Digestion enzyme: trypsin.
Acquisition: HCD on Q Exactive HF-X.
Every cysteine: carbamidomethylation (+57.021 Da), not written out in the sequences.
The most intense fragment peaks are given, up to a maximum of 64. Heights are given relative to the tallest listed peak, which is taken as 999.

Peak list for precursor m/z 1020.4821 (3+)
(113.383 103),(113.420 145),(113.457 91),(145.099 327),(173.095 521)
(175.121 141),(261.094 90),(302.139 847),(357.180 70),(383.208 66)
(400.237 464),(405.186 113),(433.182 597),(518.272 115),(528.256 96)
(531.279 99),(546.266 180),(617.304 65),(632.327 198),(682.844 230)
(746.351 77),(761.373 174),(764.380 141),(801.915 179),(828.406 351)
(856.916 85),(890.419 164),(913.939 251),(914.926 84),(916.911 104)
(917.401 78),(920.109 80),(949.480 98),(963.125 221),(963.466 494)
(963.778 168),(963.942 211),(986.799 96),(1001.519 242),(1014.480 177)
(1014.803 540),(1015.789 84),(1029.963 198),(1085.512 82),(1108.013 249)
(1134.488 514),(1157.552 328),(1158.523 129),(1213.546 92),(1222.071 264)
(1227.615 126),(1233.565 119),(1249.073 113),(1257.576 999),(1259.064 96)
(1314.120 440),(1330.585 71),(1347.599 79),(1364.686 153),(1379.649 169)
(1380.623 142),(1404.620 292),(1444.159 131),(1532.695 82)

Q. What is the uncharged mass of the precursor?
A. Computed: 3058.424 Da. Method: (m/z − 1.00728) × 3.

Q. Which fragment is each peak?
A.
1257.576 y22(2+)
302.139 b3
433.182 b4
1014.803 p-NH3(3+)
173.095 b2
1134.488 y10
963.466 b17(2+)
400.237 y4
1314.120 y23(2+)
828.406 b14(2+)
1157.552 y20(2+)
145.099 a2
1404.620 y13
1222.071 y21(2+)
913.939 b16(2+)
1108.013 y19(2+)
1001.519 b9
682.844 b12(2+)
632.327 y6
1029.963 y18(2+)
546.266 b5
1014.480 p-H2O(3+)
761.373 y7
1379.649 y24(2+)
890.419 y8
1364.686 b12
175.121 y1
764.380 b13(2+)
1444.159 y25(2+)
1227.615 b11
1233.565 y11
518.272 a5
405.186 a4
1249.073 y22-NH3(2+)
916.911 y16(2+)
531.279 y5
528.256 b5-H2O
986.799 y26(3+)
1213.546 y21-NH3(2+)
261.094 int. EM
856.916 b15(2+)
1085.512 b19(2+)
1532.695 y14
920.109 y24(3+)
1347.599 y12
746.351 b7
1330.585 b23(2+)
383.208 y4-NH3
617.304 b6

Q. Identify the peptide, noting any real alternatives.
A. {"TAEMIAEVRPEHYQGNVDEEETMPGAR": "almost certain, 99%"}